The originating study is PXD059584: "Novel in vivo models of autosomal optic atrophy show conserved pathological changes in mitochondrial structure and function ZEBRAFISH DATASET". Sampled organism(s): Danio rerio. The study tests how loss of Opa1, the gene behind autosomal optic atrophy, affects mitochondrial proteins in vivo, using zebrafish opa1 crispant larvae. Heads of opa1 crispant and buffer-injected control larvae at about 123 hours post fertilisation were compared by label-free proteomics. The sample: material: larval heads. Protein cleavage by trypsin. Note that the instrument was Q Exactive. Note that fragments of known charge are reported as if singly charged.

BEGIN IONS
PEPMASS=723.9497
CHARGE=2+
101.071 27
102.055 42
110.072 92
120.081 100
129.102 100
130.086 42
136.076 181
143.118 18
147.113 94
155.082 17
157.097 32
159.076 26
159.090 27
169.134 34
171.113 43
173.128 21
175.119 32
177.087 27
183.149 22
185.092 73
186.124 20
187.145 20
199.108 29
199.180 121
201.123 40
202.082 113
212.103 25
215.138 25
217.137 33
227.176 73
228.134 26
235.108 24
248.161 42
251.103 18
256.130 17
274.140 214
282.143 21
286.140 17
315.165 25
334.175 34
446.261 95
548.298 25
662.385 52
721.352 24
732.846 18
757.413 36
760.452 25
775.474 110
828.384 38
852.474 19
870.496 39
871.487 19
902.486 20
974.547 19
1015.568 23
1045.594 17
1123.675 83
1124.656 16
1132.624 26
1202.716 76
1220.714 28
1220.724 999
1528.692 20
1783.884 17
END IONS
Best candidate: ILPPTGPIVIPTTK [strong]
Mods: none; Chemical formula: C69H119N15O18; Explained intensity: 49%; From protein: Myomesin-2 isoform X1 (myom2b, A0AC58H3X5); Organism: Danio rerio
Ion assignments:
129.102,y1-H2O
130.086,y1-NH3
147.113,y1
155.082,internal-GP
159.076,internal-TG
171.113,internal-PT-CO
199.108,internal-PT
199.180,a2
227.176,b2
248.161,y2
256.130,internal-PTG
446.261,y4
1123.675,y11
1202.716,y12-H2O
1220.724,y12